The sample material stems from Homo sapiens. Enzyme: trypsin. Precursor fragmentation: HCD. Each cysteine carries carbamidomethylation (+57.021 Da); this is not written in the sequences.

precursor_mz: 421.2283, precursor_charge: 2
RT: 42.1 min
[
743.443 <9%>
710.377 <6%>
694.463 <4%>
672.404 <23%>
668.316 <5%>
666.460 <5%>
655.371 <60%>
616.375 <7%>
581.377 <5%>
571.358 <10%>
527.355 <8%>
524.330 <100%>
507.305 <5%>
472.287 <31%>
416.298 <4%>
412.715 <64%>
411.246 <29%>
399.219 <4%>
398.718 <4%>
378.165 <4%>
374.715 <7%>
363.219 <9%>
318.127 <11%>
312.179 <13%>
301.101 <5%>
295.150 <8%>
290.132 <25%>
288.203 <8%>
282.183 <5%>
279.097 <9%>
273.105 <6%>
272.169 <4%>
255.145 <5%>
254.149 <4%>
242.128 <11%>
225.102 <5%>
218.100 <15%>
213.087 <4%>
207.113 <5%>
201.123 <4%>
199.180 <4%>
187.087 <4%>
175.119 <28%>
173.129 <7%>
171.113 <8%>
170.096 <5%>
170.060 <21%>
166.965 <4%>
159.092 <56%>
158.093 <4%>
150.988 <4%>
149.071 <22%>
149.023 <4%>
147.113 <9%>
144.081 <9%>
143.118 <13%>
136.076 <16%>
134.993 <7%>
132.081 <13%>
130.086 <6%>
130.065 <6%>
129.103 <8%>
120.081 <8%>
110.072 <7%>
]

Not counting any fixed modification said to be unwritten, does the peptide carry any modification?
No.

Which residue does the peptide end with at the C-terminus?
Arginine [R].

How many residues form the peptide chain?
6 residues in total.

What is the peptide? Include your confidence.
WMLVHR [almost certain]

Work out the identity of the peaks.
y4	524.33
p-NH3++	412.72
y5	655.37
immonium W	159.09
y3	411.25
y1	175.12
a2	290.13
y2	312.18
b2	318.13
y2-NH3	295.15
immonium H	110.07
y4-NH3	507.31
y1-NH3	158.09

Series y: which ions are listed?
y1, y2, y3, y4 and y5.

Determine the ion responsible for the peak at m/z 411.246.
The peak at m/z 411.246 is y3: the last 3 residues (VHR), charge 1+.

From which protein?
Copine-2 (CPNE2, Q96FN4), residues 190 to 195.

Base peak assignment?
m/z: 524.330 | Ion: y4 | Description: the last 4 residues (LVHR), charge 1+